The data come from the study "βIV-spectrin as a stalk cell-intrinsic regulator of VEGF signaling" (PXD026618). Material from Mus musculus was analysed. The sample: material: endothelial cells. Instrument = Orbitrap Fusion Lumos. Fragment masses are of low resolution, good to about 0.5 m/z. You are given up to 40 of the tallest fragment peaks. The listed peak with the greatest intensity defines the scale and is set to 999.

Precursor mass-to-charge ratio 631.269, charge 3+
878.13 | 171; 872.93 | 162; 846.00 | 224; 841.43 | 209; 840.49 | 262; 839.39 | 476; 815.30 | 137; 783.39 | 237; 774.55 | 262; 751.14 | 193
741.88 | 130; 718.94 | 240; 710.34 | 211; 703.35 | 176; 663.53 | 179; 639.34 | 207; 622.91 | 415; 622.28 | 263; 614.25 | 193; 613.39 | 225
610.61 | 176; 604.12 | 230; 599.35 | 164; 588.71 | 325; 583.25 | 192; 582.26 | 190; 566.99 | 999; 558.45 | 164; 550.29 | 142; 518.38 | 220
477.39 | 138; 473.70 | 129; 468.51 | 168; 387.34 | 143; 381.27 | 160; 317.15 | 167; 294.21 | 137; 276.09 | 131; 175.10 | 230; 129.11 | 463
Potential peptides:
1) M(+15.99)DEDRPQETAGQHSM(+15.99)K: very high, 99%
Chemical formula: C73H118N24O31S2; Calculated monoisotopic mass: 1890.7836 Da; Protein match: Pre-mRNA cleavage complex 2 protein Pcf11 (Pcf11, G3X9Z4); Species: Mus musculus; Neutral mass: 1890.785 Da; Stretches of unproven order: D2-E3, D4-R5, Q7-T9, G11-Q12, M15-K16
Fragment ions: y1-18 (129.11); y2 (294.21); y3 (381.27); y4 (518.38); y10(2+) (566.99); b5 (663.53); y6 (703.35); y13(2+) (751.14); y7 (774.55); y15(2+) (872.93)